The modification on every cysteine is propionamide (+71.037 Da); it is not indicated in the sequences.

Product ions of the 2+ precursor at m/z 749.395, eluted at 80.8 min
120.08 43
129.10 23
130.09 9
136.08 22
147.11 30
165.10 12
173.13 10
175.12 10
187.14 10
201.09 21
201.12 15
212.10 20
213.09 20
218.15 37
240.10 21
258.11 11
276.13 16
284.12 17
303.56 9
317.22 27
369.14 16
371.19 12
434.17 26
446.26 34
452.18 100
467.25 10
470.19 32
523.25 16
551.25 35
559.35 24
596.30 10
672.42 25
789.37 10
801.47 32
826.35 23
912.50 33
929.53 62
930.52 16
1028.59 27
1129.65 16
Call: [-17.0265]-QGAETVQELLEVAK
Estimated confidence: 0.99
Modifications: cyclisation to pyroglutamate on the N-terminus
Formula: C65H108N16O24
From protein: Ectonucleoside triphosphate diphosphohydrolase 5 (ENTPD5, E1BPW0)
Species: Bos taurus
Precursor neutral mass: 1496.775 Da
Order not fixed by the main ion series: Q1-A3
Ions assigned:
- y1-H2O, 129.10
- y1-NH3, 130.09
- y1, 147.11
- int(AE), 201.09
- y2-NH3, 201.12
- a3, 212.10
- y2, 218.15
- b3, 240.10
- int(QE), 258.11
- y3, 317.22
- b4, 369.14
- int(QEL), 371.19
- y4, 446.26
- b5-H2O, 452.18
- b5, 470.19
- b6-H2O, 551.25
- y5, 559.35
- y6, 672.42
- y7, 801.47
- b8, 826.35
- y8-NH3, 912.50
- y8, 929.53
- y9, 1028.59
- y10, 1129.65

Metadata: This one is from Bos taurus. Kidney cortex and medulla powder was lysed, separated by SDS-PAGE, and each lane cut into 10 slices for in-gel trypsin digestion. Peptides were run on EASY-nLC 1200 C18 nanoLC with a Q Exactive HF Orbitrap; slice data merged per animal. The sample: strain: German Holstein; material: kidney cortex and medulla; medium: total mixed ration, 15% crude protein. The proteins underwent trypsin digestion. The instrument in this experiment was Q Exactive HF.